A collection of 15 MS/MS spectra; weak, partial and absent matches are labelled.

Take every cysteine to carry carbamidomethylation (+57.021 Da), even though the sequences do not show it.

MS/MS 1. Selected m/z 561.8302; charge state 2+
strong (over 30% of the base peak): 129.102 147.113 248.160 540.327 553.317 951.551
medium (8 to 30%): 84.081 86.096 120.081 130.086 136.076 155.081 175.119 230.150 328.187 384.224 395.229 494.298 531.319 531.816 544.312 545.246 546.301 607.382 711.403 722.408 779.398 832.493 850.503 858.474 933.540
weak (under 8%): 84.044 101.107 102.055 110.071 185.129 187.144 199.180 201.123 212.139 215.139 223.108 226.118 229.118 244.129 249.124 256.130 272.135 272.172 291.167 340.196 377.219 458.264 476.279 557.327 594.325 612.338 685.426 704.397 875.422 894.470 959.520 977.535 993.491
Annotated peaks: none
Peptide call: no confident match

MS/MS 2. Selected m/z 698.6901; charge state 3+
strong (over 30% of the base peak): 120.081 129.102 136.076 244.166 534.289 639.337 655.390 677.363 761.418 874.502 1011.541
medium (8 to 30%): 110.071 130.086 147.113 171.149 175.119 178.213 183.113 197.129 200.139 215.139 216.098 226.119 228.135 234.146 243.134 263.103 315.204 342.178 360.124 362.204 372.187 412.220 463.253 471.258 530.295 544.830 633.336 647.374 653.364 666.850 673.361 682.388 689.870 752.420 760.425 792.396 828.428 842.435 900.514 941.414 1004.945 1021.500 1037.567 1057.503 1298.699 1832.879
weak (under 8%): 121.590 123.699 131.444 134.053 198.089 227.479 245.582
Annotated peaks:
147.113 → y1 +K
234.146 → y2 +S
362.204 → y4 +GA
463.253 → y5 +T
534.289 → y6 +A
647.374 → y7 +L
761.418 → y8 +N
874.502 → y9 +L
1037.567 → y10 +Y
372.187 → b4
471.258 → b5 +V
1057.503 → b10
130.086 → y1-NH3
226.119 → b3-H2O
129.102 → a2
677.363 → prec-CH4SO³⁺
198.089 → internal GAS-H2O
216.098 → internal GAS
360.124 → internal PDM(ox)
136.076 → imm Y
Peptide call: VGSQVINPDM(ox)YLNLATGASK, probability 0.99

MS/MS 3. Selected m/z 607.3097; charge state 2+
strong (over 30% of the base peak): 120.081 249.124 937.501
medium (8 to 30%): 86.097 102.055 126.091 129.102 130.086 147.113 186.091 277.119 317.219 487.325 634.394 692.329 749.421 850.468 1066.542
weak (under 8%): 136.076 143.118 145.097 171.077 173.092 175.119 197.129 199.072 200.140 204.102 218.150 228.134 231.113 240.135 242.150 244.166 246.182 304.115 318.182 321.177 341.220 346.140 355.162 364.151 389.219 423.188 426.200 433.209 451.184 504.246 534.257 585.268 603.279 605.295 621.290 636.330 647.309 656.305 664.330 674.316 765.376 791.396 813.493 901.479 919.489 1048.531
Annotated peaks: none
Peptide call: not identified

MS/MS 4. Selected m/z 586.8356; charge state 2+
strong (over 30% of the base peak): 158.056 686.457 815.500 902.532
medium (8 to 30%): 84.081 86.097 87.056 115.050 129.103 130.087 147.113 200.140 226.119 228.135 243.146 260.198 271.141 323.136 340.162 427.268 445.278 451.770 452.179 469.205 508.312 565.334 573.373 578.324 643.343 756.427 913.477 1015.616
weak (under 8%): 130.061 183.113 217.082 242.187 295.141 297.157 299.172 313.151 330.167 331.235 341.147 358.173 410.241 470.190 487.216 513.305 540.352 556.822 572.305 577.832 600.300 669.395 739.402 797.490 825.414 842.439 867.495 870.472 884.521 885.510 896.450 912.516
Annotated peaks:
147.113 → y1 +K
260.198 → y2 +L
331.235 → y3 +A
445.278 → y4 +N
573.373 → y5 +K
686.457 → y6 +L
815.500 → y7 +E
902.532 → y8 +S
451.770 → y8²⁺
1015.616 → y9 +L
508.312 → y9²⁺
129.103 → y1-H2O
130.087 → y1-NH3
242.187 → y2-H2O
427.268 → y4-H2O
797.490 → y7-H2O
884.521 → y8-H2O
885.510 → y8-NH3
330.167 → a3
577.832 → prec-H2O²⁺
217.082 → internal SE
243.146 → internal KN
299.172 → internal NAL
84.081 → imm K-NH3
86.097 → imm L/I
87.056 → imm N
Peptide call: (ac)-N(deam)LSELKNALK, probability 0.90

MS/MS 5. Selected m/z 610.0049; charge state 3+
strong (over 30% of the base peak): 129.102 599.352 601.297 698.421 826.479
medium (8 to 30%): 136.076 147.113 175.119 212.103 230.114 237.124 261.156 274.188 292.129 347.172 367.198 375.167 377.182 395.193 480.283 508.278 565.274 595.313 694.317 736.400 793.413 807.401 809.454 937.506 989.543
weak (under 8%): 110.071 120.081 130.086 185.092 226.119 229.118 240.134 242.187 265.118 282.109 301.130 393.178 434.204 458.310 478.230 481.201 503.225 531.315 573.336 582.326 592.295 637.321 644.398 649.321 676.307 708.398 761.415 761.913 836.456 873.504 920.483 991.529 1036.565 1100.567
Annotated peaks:
147.113 → y1 +K
508.278 → y4 +TM(ox)L
595.313 → y5 +S
708.398 → y6 +L
836.456 → y7 +Q
937.506 → y8 +T
1100.567 → y9 +Y
793.413 → y13²⁺
242.187 → b2 +LK
129.102 → y1-H2O
130.086 → y1-NH3
531.315 → y5-CH4SO
644.398 → y6-CH4SO
873.504 → y8-CH4SO
920.483 → y8-NH3
1036.565 → y9-CH4SO
761.415 → y13-CH4SO²⁺
375.167 → internal YTQ-H2O
393.178 → internal YTQ
136.076 → imm Y
761.913 → y13-CH4SO²⁺ iso1
Peptide call: LKLDEKYTQLSTM(ox)LK via the M+1 peak, probability 0.99

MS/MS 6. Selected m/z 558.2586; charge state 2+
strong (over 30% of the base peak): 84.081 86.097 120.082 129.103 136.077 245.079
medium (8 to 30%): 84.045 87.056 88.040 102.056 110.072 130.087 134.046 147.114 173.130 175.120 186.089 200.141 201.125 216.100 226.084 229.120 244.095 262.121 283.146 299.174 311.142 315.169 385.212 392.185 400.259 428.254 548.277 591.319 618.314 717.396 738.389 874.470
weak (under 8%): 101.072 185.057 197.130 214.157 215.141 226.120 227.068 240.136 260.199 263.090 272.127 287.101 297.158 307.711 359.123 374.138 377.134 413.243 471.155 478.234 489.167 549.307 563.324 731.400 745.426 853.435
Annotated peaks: none
Peptide call: unassigned

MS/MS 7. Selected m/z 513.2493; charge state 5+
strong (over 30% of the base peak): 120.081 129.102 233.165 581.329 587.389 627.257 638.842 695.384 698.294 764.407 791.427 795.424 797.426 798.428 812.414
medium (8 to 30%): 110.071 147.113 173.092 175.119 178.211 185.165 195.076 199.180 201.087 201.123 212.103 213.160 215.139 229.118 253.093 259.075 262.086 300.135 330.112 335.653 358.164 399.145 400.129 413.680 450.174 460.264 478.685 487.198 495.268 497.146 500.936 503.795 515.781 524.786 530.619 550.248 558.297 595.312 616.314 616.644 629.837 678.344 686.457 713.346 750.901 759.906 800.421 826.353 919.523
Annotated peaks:
147.113 → y1 +K
550.248 → y5
678.344 → y6 +K
791.427 → y7 +I
919.523 → y8 +K
460.264 → y8²⁺
524.786 → y9²⁺ +E
581.329 → y10²⁺ +L
638.842 → y11²⁺ +D
695.384 → y12²⁺ +I
759.906 → y13²⁺ +E
795.424 → y14²⁺ +A
530.619 → y14³⁺
262.086 → b2 +NM(ox)
399.145 → b3 +H
627.257 → b5 +DL
698.294 → b6 +A
826.353 → b7 +Q
413.680 → b7²⁺
487.198 → b8²⁺ +M(ox)
129.102 → y1-H2O
515.781 → y9-H2O²⁺
629.837 → y11-H2O²⁺
750.901 → y13-H2O²⁺
450.174 → b4-CH4SO
497.146 → b4-NH3
478.685 → b8-NH3²⁺
173.092 → internal AE-CO
201.087 → internal AE
201.123 → internal DL-CO
229.118 → internal DL
253.093 → internal HD
358.164 → internal EID
400.129 → internal M(ox)HD
110.071 → imm H
Peptide call: NM(ox)HDLAQM(ox)AEIDLEKIKNSSDK, probability 0.99

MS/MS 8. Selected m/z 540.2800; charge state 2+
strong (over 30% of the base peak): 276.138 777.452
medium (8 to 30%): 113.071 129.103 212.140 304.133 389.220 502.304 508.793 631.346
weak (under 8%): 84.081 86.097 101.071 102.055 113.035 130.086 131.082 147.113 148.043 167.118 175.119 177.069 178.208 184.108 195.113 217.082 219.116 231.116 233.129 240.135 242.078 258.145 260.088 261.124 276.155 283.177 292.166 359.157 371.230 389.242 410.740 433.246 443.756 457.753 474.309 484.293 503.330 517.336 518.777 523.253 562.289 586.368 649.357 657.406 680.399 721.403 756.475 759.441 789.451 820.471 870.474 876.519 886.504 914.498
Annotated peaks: none
Peptide call: none found

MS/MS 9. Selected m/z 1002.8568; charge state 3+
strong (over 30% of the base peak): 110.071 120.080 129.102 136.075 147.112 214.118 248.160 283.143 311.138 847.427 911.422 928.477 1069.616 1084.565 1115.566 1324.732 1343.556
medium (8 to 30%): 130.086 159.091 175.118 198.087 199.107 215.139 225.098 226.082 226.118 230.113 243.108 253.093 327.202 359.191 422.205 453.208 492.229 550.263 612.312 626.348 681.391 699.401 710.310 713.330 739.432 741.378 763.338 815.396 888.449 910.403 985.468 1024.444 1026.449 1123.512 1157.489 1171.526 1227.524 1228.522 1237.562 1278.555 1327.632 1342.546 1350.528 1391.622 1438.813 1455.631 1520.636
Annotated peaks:
147.112 → y1 +K
422.205 → y3 +M(ox)Q
550.263 → y4 +Q
713.330 → y5 +Y
911.422 → y7 +PT
1026.449 → y8 +D
1227.524 → y10 +SN
1342.546 → y11 +D
1455.631 → y12 +I
214.118 → b2 +VN
327.202 → b3 +L
699.401 → b7
1069.616 → b10 +IKE
1324.732 → b13 +PSA
129.102 → y1-H2O
130.086 → y1-NH3
847.427 → y7-CH4SO
1278.555 → y11-CH4SO
1391.622 → y12-CH4SO
681.391 → b7-H2O
136.075 → imm Y
1228.522 → y10 iso1
1343.556 → y11 iso1
Peptide call: VNLSATLIKEPSAIIIDSNDPTYQM(ox)QK via the M+1 peak, probability 0.90

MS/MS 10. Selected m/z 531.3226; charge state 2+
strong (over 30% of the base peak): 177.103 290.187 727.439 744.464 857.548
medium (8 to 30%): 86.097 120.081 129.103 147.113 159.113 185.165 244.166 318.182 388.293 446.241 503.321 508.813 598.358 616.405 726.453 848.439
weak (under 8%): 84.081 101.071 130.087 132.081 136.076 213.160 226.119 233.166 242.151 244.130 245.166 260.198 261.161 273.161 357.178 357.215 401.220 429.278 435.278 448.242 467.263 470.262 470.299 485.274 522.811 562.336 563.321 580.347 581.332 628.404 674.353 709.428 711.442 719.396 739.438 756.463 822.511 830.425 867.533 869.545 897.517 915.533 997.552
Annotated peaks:
147.113 → y1 +K
388.293 → y3 +IK
503.321 → y4 +N(deam)
616.405 → y5 +I
744.464 → y6 +Q
318.182 → b2 +(ac)-FK
446.241 → b3 +Q
674.353 → b5 +IN(deam)
915.533 → b7 +IK
129.103 → y1-H2O
130.087 → y1-NH3
727.439 → y6-NH3
897.517 → b7-H2O
290.187 → a2
522.811 → prec-NH3²⁺
242.151 → internal QI
357.178 → internal QIN(deam)
357.215 → internal N(deam)IK
470.262 → internal QIN(deam)I
470.299 → internal IN(deam)IK
485.274 → internal KQIN(deam)
84.081 → imm K-NH3
86.097 → imm L/I
101.071 → imm Q
120.081 → imm F
Peptide call: (ac)-FKQIN(deam)IKK, probability 0.95

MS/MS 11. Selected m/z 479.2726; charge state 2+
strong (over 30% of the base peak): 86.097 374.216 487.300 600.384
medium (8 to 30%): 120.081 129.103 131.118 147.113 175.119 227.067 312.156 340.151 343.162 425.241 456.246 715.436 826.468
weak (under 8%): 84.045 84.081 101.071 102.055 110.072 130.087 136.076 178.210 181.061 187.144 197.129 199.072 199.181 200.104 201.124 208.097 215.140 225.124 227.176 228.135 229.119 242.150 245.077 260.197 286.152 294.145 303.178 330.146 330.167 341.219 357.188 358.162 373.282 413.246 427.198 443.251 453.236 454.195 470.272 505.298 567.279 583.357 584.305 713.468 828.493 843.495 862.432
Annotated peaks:
147.113 → y1 +K
260.197 → y2 +I
843.495 → y7
225.124 → b2 +(pyro)-EL
340.151 → b3 +N(deam)
453.236 → b4 +I
567.279 → b5 +N
129.103 → y1-H2O
130.087 → y1-NH3
826.468 → y7-NH3
84.045 → a1
197.129 → a2
312.156 → a3
425.241 → a4
343.162 → internal N(deam)IN
456.246 → internal LN(deam)IN
84.081 → imm K-NH3
86.097 → imm L/I
101.071 → imm Q
102.055 → imm E
Peptide call: (pyro)-ELN(deam)INQIK via the M+3 peak, probability 0.98

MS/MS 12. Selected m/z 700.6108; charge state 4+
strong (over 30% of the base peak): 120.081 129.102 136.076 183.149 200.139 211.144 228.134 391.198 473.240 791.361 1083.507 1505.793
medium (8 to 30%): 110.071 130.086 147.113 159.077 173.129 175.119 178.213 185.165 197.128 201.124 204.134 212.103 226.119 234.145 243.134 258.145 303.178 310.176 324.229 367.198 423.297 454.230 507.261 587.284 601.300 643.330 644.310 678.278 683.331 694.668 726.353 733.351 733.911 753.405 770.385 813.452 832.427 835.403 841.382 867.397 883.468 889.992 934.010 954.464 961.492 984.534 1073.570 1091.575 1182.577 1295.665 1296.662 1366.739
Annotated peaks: none
Peptide call: no peptide assigned

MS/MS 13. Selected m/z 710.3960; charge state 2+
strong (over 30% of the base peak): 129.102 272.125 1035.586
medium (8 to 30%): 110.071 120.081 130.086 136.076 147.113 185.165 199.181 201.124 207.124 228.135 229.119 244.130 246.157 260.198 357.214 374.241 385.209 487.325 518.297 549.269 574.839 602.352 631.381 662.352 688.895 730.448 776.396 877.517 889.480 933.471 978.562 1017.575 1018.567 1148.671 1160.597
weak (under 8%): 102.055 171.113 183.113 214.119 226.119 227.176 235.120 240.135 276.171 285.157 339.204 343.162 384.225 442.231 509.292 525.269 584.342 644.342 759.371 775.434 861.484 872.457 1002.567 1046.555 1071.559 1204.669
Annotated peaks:
147.113 → y1 +K
260.198 → y2 +I
374.241 → y3 +N
487.325 → y4 +L
602.352 → y5 +D
730.448 → y6 +K
877.517 → y7 +F
978.562 → y8 +T
1035.586 → y9 +G
518.297 → y9²⁺
1148.671 → y10 +I
574.839 → y10²⁺
631.381 → y11²⁺ +L
129.102 → y1-H2O
130.086 → y1-NH3
357.214 → y3-NH3
584.342 → y5-H2O
1017.575 → y9-H2O
1018.567 → y9-NH3
509.292 → y9-H2O²⁺
171.113 → internal IG
199.181 → internal LI-CO
201.124 → internal DL-CO
227.176 → internal LI
228.135 → internal LN
229.119 → internal DL
244.130 → internal KD
276.171 → internal FK
343.162 → internal DLN
120.081 → imm F
Peptide call: (ac)-DLIGTFKDLNIK via the M+1 peak, probability 0.90

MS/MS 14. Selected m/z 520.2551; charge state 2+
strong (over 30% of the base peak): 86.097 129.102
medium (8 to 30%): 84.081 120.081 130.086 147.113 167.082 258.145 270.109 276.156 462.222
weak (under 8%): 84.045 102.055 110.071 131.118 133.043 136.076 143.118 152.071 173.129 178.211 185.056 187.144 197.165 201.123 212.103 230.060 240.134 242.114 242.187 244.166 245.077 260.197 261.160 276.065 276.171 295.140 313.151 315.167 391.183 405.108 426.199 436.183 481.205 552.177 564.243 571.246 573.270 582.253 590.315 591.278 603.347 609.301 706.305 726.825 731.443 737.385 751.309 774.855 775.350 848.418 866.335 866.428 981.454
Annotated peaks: none
Peptide call: no confident match

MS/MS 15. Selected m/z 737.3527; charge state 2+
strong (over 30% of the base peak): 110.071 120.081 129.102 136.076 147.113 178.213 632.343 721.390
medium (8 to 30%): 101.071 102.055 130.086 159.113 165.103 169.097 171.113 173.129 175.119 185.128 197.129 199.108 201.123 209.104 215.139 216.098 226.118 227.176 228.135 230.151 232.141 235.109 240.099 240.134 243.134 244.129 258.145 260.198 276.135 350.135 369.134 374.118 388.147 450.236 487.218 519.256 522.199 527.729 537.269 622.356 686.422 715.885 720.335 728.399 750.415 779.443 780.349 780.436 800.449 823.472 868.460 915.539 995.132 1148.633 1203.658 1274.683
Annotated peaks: none
Peptide call: unknown

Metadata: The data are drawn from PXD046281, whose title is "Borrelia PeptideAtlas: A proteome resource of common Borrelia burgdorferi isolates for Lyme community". Sample source (organism): Borreliella burgdorferi.